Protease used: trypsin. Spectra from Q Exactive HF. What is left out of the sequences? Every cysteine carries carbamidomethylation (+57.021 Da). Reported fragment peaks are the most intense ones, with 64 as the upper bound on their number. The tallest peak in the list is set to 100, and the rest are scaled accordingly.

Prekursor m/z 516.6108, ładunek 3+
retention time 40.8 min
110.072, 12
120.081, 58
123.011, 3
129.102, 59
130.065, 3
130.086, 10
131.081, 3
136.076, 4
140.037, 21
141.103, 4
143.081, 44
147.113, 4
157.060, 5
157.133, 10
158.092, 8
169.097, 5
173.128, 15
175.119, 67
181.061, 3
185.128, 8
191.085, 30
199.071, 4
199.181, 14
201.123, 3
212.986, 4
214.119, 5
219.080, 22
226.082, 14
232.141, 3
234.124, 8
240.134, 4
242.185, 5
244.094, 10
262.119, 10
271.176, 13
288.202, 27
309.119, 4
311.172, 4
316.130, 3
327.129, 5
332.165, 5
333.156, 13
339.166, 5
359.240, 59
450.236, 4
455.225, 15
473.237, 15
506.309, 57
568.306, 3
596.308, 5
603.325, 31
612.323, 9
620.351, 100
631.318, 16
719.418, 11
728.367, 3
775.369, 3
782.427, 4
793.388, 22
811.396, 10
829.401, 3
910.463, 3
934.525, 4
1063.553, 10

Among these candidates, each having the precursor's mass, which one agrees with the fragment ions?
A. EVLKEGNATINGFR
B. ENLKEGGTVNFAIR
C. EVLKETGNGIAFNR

B
In terms of matched b and y ions, the counts are 1 for A, 11 for B and 2 for C.

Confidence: very strong, 99%
Fragment assignments:
120.081: imm F
157.133: internal AI-CO
158.092: y1-NH3
173.128: internal TV-CO
175.119: y1
185.128: internal AI
201.123: internal TV
214.119: internal VN
226.082: b2-H2O
234.124: internal NF-CO
242.185: internal LK
244.094: b2
262.119: internal NF
271.176: y2-NH3
288.202: y2
333.156: internal NFA
339.166: b3-H2O
359.240: y3
506.309: y4
596.308: b5-H2O
603.325: y5-NH3
620.351: y5
719.418: y6
728.367: b7
811.396: b8-H2O
829.401: b8
910.463: b9-H2O
934.525: y9
1063.553: y10